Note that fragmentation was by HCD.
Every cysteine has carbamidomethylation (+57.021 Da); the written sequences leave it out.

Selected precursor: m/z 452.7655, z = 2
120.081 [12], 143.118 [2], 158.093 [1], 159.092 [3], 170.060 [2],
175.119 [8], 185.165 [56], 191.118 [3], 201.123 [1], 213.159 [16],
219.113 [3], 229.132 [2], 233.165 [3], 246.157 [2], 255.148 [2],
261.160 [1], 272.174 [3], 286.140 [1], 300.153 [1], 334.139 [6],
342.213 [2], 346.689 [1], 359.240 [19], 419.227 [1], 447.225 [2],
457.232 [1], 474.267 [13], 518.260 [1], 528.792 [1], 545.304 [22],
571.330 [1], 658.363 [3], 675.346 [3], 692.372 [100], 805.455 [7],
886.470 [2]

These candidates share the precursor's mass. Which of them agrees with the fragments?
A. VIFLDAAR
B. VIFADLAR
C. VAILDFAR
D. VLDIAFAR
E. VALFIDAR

B, VIFADLAR. Matched b and y ions stand at 7 for A, 9 for B, 3 for C, 6 for D and 4 for E.

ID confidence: confident
Peak assignments: 175.119 [y1], 246.157 [y2], 359.240 [y3], 474.267 [y4], 545.304 [y5], 692.372 [y6], 346.689 [y6^2+], 805.455 [y7], 213.159 [b2], 158.093 [y1-NH3], 229.132 [y2-NH3], 675.346 [y6-NH3], 185.165 [a2], 191.118 [int. FA-CO], 219.113 [int. FA], 233.165 [int. IF-CO], 261.160 [int. IF], 300.153 [int. ADL], 334.139 [int. FAD], 447.225 [int. IFAD], 120.081 [immonium F]